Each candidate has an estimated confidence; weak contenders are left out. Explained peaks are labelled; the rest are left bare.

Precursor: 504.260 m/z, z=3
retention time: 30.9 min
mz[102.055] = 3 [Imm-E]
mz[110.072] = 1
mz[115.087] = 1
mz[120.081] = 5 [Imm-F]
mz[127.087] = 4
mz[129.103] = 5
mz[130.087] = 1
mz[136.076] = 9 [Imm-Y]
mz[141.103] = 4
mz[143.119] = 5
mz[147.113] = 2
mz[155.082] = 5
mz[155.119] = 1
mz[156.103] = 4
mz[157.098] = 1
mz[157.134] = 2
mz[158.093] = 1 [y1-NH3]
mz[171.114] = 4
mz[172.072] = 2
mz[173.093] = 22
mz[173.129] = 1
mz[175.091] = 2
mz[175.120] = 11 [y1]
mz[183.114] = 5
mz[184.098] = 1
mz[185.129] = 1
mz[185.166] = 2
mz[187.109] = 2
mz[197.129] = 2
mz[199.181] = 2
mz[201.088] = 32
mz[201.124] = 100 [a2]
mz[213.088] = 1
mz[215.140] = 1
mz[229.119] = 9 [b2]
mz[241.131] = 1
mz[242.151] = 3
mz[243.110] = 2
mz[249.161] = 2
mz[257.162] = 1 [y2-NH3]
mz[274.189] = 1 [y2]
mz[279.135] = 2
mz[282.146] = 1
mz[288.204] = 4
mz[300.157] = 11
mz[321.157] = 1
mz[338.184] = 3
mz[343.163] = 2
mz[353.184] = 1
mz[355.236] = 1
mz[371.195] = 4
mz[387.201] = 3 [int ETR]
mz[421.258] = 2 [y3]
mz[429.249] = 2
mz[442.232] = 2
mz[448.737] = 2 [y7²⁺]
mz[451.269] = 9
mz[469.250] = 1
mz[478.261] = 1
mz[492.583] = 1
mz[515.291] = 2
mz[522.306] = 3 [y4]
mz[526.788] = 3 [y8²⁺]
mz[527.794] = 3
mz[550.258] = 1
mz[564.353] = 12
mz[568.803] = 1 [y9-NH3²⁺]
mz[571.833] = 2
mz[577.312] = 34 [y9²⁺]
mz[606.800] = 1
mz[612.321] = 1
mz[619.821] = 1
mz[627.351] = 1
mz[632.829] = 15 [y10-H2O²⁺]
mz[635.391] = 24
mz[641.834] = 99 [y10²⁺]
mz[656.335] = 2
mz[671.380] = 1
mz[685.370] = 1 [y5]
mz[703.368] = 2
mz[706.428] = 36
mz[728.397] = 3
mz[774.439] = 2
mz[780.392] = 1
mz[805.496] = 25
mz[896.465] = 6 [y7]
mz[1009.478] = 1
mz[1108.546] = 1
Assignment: DIETRPNYTFVR (99%)
Molecular formula: C67H103N19O21; Monoisotopic mass: 1509.7576 Da; Explained intensity: 51%; Observed mass: 1509.758 Da; Residues whose order the peaks leave open: D1-I2, P6-N7

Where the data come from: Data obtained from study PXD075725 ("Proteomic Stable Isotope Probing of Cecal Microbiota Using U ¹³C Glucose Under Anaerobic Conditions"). Recorded for this sample: organism: mouse cecal microbiota; treatment: 100% U-13C glucose labelling; medium: deoxygenated M9 medium with 0.3 g/L sodium thioglycolate; setting: anaerobic incubation. The peptides come from proteins digested with trypsin. Fragmentation: HCD; instrument: Orbitrap Fusion Lumos.